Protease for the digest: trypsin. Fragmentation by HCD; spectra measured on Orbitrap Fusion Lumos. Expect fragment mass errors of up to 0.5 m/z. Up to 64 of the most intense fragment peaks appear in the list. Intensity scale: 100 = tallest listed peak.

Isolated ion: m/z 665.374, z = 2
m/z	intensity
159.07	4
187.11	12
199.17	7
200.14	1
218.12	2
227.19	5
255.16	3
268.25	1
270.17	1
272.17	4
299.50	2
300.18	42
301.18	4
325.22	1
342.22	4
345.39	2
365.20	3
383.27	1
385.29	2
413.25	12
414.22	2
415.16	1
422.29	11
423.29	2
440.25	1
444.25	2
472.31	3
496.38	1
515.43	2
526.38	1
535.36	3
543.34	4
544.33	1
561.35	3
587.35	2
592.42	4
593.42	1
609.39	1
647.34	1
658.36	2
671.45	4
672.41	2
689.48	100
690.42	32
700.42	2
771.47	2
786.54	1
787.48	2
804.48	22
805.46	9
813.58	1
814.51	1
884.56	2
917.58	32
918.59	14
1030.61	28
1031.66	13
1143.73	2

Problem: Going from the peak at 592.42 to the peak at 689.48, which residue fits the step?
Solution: That is a gap of 97.06, so it matches proline (P) (residue mass 97.05).

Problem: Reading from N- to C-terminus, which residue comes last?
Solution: Residue: lysine (K).

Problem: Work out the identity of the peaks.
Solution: 365.20 is y3; 422.29 is y4; 535.36 is y5; 592.42 is y6; 689.48 is y7; 804.48 is y8; 917.58 is y9; 1030.61 is y10; 187.11 is b2; 300.18 is b3; 413.25 is b4; 671.45 is y7-H2O; 159.07 is a2; 272.17 is a3; 385.29 is a4; 414.22 is b4 M+1; 423.29 is y4 M+1; 593.42 is y6 M+1; 690.42 is y7 M+1; 805.46 is y8 M+1; 918.59 is y9 M+1; 1031.66 is y10 M+1

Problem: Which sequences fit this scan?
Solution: DAIILDPGIGFAK, firm

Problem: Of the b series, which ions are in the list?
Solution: b2, b3 and b4.